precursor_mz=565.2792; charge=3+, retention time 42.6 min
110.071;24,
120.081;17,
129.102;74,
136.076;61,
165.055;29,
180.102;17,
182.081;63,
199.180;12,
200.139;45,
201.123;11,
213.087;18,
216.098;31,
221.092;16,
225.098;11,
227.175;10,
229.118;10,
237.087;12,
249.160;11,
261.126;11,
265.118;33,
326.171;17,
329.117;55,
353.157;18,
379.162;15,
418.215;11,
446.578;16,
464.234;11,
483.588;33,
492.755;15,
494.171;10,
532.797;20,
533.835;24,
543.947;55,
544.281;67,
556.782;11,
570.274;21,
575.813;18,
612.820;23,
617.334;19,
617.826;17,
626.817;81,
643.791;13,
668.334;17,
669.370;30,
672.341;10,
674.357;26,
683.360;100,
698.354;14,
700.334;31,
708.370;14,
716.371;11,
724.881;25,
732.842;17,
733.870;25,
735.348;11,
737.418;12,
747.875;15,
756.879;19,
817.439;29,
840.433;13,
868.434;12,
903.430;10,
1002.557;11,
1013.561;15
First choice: SQHSKGSKSPDLLM(+15.99)Y
ID confidence: 99%
Modifications: oxidation on M14 | Formula: C72H116N20O25S | Explained intensity: 46% | Bonds covered: 8 of 14 | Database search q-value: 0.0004 | Protein's organism: Homo sapiens | Measured neutral mass: 1692.816 Da | Order not fixed by the main ion series: S1-Q2, S4-K8, P10-D11
Assignments: y1 +Y = 182.081, y2 +M(+15.99) = 329.117, b2 +SQ = 216.098, b3 +H = 353.157, b8 = 840.433, b9 2+ +S = 464.234, b11 2+ +PD = 570.274, b12 2+ +L = 626.817, b13 2+ +L = 683.360, b14 2+ +M(+15.99) = 756.879, y2-CH4SO = 265.118, b13-H2O 2+ = 674.357, b14-H2O 2+ = 747.875, parent-CH4SO 3+ = 543.947, PDL internal = 326.171, H immonium = 110.071, Y immonium = 136.076, parent-CH4SO 3+ 13C = 544.281

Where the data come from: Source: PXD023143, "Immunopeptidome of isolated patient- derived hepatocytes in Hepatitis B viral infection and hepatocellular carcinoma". The biological source of the sample is Homo sapiens. Sample conditions: extract: HLA-I bound peptides (immunoprecipitation). Protease treatment was omitted before the peptides were measured. Instrument and fragmentation method: Orbitrap Fusion Lumos, HCD.